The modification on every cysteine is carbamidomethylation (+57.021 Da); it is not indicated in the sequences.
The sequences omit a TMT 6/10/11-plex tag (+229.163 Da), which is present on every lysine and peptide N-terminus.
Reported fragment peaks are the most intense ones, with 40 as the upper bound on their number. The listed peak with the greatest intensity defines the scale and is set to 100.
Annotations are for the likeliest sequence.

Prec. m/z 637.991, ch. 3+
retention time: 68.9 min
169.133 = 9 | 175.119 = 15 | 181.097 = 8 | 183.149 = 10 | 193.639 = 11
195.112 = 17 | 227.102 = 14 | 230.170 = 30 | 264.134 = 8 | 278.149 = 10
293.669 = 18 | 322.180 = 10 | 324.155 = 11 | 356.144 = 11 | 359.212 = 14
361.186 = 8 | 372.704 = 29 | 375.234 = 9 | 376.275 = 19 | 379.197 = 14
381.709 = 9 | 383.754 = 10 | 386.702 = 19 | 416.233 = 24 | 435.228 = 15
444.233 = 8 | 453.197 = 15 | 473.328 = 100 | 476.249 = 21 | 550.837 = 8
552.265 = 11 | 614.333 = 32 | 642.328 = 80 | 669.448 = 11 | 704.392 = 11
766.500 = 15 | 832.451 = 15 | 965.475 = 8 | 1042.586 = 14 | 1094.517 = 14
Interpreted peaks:
- y1, 175.119
- b1++, 193.639
- intact tag, 230.170
- b3-H3PO4++, 293.669
- b4-H3PO4++, 322.180
- y3, 375.234
- b5-H3PO4++, 386.702
- b6-H3PO4++, 435.228
- y6, 704.392
- y7, 832.451
- y9, 1042.586
Match: RMS[Phospho]GEPIQTVESIR
Chance of being right: 99%
Mods: phosphorylation on S3; Chemical formula: C74[13C]4H136N22[15N]O28PS; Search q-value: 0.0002; Protein's organism: Homo sapiens; Stretches of unproven order: M2-E5, P6-I7, T9-E11, S12-I13

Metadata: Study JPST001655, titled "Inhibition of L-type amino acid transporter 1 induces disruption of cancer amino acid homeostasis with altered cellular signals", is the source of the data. The analysed material came from Homo sapiens. Cleaved with trypsin. Instrument of acquisition: Q Exactive.